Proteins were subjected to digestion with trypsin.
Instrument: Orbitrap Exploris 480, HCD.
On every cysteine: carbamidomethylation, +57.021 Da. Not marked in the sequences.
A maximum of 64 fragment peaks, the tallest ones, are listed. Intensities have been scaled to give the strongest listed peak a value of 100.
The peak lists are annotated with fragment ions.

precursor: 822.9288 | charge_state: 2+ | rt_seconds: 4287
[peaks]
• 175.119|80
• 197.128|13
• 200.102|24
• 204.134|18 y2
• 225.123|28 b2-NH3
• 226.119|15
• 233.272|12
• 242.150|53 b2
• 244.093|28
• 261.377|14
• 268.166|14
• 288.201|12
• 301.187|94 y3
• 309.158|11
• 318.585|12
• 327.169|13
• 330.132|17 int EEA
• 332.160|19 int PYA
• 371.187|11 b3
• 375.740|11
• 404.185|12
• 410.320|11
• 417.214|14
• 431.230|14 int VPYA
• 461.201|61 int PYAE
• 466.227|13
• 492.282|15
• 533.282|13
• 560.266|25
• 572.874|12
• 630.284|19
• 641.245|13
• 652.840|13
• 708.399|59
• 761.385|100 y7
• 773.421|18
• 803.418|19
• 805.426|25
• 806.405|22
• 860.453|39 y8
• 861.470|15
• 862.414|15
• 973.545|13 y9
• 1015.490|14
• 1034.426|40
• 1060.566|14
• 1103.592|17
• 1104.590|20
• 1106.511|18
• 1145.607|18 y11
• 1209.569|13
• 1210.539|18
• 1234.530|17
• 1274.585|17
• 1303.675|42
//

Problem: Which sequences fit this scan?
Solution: LQEEATIVPYAEPGK
Match confidence: 0.99
Alternative assignments: nothing close

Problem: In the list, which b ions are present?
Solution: b2 and b3.

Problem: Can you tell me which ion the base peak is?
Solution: The ion observed at m/z 761.385 is y7. It represents the last 7 residues (PYAEPGK), charge 1+.

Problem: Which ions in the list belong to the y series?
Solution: y2, y3, y7, y8, y9 and y11.

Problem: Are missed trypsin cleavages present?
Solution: The peptide contains none.